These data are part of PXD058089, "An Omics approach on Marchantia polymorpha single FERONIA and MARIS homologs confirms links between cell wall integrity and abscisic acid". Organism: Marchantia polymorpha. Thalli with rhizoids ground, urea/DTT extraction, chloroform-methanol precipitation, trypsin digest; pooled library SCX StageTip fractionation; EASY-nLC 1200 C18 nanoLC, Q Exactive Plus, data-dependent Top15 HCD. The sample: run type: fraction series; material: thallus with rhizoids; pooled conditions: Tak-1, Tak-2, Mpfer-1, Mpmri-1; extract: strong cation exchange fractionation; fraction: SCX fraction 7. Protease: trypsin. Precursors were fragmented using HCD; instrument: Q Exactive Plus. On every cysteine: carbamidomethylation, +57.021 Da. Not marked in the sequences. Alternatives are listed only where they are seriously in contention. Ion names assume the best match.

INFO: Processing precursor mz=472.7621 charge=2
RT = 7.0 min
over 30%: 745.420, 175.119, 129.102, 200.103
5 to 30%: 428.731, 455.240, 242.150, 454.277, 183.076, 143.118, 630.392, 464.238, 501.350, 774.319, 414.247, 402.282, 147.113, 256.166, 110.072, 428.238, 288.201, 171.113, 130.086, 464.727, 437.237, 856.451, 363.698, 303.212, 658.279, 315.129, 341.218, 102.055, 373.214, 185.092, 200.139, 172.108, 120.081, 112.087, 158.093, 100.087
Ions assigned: 175.119 = y1 +R; 303.212 = y2 +K; 402.282 = y3 +V; 501.350 = y4 +V; 630.392 = y5 +E; 745.420 = y6 +D; 373.214 = y6++; 200.103 = b2 +AQ; 315.129 = b3 +D; 158.093 = y1-NH3; 856.451 = y7-NH3; 428.238 = y7-H2O++; 428.731 = y7-NH3++; 183.076 = b2-NH3; 172.108 = a2; 102.055 = imm E; 112.087 = imm R-NH3
Assignment: AQDEVVKR [99%]
Modified residues: none; Precursor mass error: +1.0 ppm; Bond coverage: 6 of 7; Organism: Marchantia polymorpha; Observed mass: 943.510 Da; Residues the ladder does not order: A1-Q2